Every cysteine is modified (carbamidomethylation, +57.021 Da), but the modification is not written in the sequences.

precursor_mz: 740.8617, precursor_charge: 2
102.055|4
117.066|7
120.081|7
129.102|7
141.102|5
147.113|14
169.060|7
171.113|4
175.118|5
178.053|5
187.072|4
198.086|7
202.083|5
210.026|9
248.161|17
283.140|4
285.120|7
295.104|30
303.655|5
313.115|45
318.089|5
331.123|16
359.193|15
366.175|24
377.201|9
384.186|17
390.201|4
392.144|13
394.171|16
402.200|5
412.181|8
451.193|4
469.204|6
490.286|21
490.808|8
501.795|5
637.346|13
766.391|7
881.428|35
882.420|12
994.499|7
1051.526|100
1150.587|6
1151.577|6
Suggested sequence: EGGSVGIDEFLETK [secure]
Mass error: -0.3 ppm; Matched intensity: 67%; Cleavages seen: 11 of 13; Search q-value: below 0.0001; Protein: Succinate-semialdehyde dehydrogenase (NADP+) (RAM_40480, A0A9R0P572); Species: Amycolatopsis mediterranei; Measured neutral mass: 1479.709 Da
Ion assignments: 1051.53 -> y9+ | 313.12 -> b4-H2O+ | 881.43 -> y7+ | 490.29 -> y4+ | 248.16 -> y2+ | 331.12 -> b4+ | 359.19 -> y3-H2O+ | 147.11 -> y1+ | 637.35 -> y5+ | 392.14 -> internal DEF | 377.20 -> y3+ | 412.18 -> b5-H2O+ | 994.50 -> y8+ | 120.08 -> imm F | 129.10 -> y1-H2O+ | 169.06 -> b2-H2O+ | 766.39 -> y6+ | 1150.59 -> y10+ | 469.20 -> b6-H2O+ | 202.08 -> internal GGS | 390.20 -> internal EFL | 187.07 -> b2+ | 171.11 -> internal GI | 102.06 -> a1+

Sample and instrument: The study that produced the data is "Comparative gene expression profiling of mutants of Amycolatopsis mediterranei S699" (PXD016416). The sample is from Amycolatopsis mediterranei S699. Recorded for this sample: material: cells. The protease here was trypsin. Which instrument? Q Exactive.